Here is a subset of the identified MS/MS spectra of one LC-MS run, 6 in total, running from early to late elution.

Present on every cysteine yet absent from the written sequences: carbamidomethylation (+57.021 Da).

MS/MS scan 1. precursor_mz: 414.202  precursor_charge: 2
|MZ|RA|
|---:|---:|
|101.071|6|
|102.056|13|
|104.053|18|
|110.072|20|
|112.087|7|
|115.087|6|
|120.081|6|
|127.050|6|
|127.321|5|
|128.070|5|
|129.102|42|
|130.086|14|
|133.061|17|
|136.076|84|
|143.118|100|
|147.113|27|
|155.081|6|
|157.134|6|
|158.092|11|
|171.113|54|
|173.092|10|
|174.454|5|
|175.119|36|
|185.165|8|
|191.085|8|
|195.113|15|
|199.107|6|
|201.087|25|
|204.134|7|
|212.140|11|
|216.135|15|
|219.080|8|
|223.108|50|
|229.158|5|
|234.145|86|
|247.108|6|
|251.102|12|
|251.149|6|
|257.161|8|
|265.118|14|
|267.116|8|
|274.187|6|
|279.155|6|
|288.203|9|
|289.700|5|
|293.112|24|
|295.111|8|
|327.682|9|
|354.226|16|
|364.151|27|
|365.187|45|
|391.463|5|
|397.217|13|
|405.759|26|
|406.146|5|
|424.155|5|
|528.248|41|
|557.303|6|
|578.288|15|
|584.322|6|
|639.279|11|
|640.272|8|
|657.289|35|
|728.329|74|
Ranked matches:
* VAEYMSK: 0.99
Mods: none | Theoretical neutral mass: 826.3895 Da
Matched peaks: imm. E = 102.056; imm. M = 104.053; y(1)-18 = 129.102; y(1)-17 = 130.086; imm. Y = 136.076; a(2) = 143.118; y(1) = 147.113; b(2) = 171.113; internal AE-28 = 173.092; internal MS-28 = 191.085; internal AE = 201.087; y(2)-18 = 216.135; internal MS = 219.080; y(2) = 234.145; internal EY-28 = 265.118; internal YM-28 = 267.116; internal EY = 293.112; internal YM = 295.111; internal AEY = 364.151; y(3) = 365.187; internal EYM-18 = 406.146; internal EYM = 424.155; y(4) = 528.248; y(5)-18 = 639.279; y(5) = 657.289; y(6) = 728.329

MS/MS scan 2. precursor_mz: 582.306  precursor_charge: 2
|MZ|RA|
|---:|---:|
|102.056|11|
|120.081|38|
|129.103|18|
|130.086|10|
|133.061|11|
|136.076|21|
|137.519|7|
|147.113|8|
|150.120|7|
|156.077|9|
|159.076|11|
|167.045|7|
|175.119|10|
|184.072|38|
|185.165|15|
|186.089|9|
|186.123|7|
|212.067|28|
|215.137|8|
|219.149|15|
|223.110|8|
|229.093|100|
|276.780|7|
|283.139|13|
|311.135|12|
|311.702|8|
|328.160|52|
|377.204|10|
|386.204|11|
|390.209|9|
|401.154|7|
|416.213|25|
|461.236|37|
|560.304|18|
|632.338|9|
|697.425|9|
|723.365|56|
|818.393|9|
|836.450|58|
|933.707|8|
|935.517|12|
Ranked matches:
* NNVIYVGQEK: 0.99
Mods: none | Theoretical neutral mass: 1162.5982 Da
Matched peaks: imm. E = 102.056; y(1)-18 = 129.103; y(1)-17 = 130.086; imm. Y = 136.076; y(1) = 147.113; internal GQ = 186.089; b(2)-17 = 212.067; b(2) = 229.093; b(3)-17 = 311.135; b(3) = 328.160; y(3)-18 = 386.204; y(4) = 461.236; y(5) = 560.304; y(6) = 723.365; y(7) = 836.450; y(8) = 935.517

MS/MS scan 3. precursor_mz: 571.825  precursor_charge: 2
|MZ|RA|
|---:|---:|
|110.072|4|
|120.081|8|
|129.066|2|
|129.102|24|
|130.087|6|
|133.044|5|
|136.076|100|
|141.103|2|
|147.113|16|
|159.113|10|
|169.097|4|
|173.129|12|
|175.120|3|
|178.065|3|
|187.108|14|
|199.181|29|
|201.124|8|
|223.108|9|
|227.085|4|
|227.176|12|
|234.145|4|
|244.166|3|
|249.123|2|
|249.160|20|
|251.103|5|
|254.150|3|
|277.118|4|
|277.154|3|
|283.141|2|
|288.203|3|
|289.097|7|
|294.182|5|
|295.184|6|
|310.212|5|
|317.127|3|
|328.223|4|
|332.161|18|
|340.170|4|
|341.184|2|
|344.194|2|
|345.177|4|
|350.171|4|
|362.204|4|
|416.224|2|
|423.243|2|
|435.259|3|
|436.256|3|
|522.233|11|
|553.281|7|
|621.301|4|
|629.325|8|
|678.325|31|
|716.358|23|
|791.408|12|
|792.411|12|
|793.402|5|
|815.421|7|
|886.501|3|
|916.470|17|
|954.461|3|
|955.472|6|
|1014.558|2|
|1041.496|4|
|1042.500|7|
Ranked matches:
* LITVSGPPSSGK: 0.90
Mods: none | Theoretical neutral mass: 1141.6343 Da
Matched peaks: y(1)-18 = 129.102; y(1)-17 = 130.087; y(1) = 147.113; y(2)-17 = 187.108; a(2) = 199.181; b(2) = 227.176; b(3)-18 = 310.212; b(3) = 328.223; internal VSGP = 341.184; internal TVSG = 345.177; y(8)-17^2 = 350.171; y(7) = 629.325; y(8) = 716.358; y(9) = 815.421; y(10) = 916.470
Probably co-isolated: VSYIGVCQSK, charge 2, m/z 570.79; its peaks: y(2) = 234.145; y(3) = 362.204; y(4) = 522.233; y(5) = 621.301; y(6) = 678.325; y(7) = 791.408

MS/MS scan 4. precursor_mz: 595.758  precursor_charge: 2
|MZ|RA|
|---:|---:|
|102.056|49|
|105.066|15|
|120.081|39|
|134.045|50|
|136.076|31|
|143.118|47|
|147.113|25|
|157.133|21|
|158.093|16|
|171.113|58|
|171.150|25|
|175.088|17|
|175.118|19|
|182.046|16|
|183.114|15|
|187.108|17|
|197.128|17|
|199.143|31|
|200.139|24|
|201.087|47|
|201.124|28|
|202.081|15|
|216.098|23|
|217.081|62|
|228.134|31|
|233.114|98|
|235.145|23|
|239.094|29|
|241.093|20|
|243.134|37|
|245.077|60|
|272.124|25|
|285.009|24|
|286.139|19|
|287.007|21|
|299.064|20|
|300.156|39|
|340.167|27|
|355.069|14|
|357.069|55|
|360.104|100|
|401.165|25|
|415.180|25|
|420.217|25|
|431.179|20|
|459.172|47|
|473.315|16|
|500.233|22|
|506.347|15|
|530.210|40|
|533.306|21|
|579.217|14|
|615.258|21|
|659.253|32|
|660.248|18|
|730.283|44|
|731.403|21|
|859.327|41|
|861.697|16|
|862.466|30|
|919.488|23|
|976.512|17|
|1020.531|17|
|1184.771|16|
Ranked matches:
* DEDVAEAEVVD: 0.99
Mods: none | Theoretical neutral mass: 1189.4986 Da
Matched peaks: imm. E = 102.056; y(1) = 134.045; a(2) = 217.081; y(2) = 233.114; b(2) = 245.077; internal AEA = 272.124; internal DVA = 286.139; internal VAE = 300.156; b(3) = 360.104; internal AEAE = 401.165; internal EDVA = 415.180; a(4) = 431.179; b(4) = 459.172; b(5) = 530.210; b(6) = 659.253; b(7) = 730.283; b(8) = 859.327
Probably co-isolated: VATGTDLLSGTR, charge 2, m/z 595.82; its peaks: b(2) = 171.113; y(1) = 175.118; y(5) = 533.306; y(8) = 862.466; y(9) = 919.488; y(10) = 1020.531

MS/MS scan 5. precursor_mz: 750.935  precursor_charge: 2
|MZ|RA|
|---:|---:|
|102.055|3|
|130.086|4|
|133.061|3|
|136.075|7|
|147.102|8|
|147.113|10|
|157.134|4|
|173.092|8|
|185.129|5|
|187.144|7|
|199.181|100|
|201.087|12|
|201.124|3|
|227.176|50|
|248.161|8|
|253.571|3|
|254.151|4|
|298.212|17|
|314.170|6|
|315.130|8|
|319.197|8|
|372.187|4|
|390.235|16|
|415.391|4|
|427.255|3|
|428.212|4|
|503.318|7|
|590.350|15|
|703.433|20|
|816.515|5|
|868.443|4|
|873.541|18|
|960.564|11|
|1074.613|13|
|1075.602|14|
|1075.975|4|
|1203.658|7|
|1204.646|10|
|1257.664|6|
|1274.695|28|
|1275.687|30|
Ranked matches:
* IIAENSGILSIAATK: 0.99
Mods: none | Theoretical neutral mass: 1499.8559 Da
Matched peaks: imm. E = 102.055; y(1)-17 = 130.086; y(1) = 147.113; internal IA-28 = 157.134; internal AT = 173.092; internal IA = 185.129; a(2) = 199.181; internal AE = 201.087; internal LS = 201.124; b(2) = 227.176; y(2) = 248.161; b(3) = 298.212; internal IAE = 314.170; internal AEN = 315.130; y(3) = 319.197; internal NSGI = 372.187; y(4) = 390.235; b(4) = 427.255; internal IAEN = 428.212; y(5) = 503.318; y(6) = 590.350; y(7) = 703.433; y(8) = 816.515; y(9) = 873.541; y(10) = 960.564; y(11) = 1074.613; y(12) = 1203.658; y(13)-17 = 1257.664; y(13) = 1274.695; y(13) 13C = 1275.687

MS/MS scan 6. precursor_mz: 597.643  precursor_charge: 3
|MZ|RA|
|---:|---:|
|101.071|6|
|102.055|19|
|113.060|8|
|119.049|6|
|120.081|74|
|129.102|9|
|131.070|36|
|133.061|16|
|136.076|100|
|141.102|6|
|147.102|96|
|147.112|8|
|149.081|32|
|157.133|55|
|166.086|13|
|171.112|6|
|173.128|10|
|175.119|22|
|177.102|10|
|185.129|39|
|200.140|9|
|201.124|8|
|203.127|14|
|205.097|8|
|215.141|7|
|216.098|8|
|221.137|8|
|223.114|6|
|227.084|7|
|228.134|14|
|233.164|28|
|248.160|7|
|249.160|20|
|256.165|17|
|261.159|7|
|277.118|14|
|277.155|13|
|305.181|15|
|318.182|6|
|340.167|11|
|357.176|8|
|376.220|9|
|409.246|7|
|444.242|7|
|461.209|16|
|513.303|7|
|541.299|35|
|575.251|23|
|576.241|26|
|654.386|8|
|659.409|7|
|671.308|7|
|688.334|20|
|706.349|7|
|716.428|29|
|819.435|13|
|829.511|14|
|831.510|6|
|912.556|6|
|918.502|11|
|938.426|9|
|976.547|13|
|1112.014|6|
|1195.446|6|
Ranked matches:
* ALAAGGDCVM[Oxidation]LGGLLAGTK: 0.99
Mods: oxidation on M10 | Theoretical neutral mass: 1789.9066 Da
Matched peaks: y(1)-18 = 129.102; y(1) = 147.112; a(2) = 157.133; b(2) = 185.129; y(2) = 248.160; b(3) = 256.165; y(3) = 305.181; y(4) = 376.220; y(7) = 659.409; y(8) = 716.428; y(9) = 829.511; y(10) = 976.547

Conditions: The sample was digested using trypsin. Peptides were fragmented with HCD and the spectra were recorded on Q Exactive HF.